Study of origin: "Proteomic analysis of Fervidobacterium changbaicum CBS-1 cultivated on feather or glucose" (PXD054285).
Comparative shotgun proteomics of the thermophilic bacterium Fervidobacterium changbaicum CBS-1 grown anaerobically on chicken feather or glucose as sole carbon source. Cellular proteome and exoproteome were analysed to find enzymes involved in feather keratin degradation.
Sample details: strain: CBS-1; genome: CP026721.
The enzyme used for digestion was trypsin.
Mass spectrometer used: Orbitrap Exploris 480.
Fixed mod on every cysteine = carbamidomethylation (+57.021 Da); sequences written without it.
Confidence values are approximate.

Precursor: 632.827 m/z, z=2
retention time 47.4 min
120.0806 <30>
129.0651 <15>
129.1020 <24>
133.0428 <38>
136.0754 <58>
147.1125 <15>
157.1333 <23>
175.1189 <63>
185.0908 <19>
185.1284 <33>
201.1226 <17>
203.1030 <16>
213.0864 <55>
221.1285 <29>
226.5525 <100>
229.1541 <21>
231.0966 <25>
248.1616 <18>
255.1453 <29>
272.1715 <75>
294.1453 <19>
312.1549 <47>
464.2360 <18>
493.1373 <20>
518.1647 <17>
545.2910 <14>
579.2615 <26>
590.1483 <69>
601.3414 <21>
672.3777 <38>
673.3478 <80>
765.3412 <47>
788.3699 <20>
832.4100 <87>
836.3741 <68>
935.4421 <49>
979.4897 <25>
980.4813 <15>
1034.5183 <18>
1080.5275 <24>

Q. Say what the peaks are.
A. y1 175.1189 | y5 601.3414 | y6 672.3777 | y7 832.4100 | y9 1080.5275 | b2 185.1284 | a2 157.1333 | immonium F 120.0806 | immonium C(cam) 133.0428

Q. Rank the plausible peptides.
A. LATFCAQQGLR, 0.99